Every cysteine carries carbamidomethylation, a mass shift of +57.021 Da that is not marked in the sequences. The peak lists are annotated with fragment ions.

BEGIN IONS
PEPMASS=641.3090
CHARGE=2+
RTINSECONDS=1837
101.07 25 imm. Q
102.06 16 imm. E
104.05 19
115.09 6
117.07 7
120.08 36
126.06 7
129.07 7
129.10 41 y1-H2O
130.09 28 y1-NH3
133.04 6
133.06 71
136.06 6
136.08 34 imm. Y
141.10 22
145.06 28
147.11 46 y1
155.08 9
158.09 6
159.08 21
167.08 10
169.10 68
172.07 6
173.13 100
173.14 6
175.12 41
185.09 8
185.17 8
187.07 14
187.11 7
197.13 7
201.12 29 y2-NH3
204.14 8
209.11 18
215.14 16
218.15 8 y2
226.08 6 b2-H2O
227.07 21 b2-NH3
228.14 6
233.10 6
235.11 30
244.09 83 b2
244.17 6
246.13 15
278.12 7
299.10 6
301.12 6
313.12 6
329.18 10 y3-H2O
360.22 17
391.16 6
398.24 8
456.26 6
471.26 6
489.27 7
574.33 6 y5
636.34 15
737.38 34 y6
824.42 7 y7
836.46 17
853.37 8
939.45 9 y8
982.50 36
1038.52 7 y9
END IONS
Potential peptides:
1) DQVDSYNLEAK	99%
Modifications: none | Elemental formula: C54H84N14O22 | Calculated mass: 1280.5885 Da | Share of listed intensity explained: 34% | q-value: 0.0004 | Protein match: EMAP like 1 (AGAP3, A0ABI7ZEF6) | Observed mass: 1280.603 Da | Order not shown by the fragments: D1-Q2, N7-E9

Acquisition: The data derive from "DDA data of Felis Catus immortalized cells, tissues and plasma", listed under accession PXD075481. Sampled organism(s): Felis catus. Sample conditions: material: brain tissue; health: healthy. Cleavage enzyme: trypsin. Instrument used: Q Exactive HF. Fragmentation used: HCD.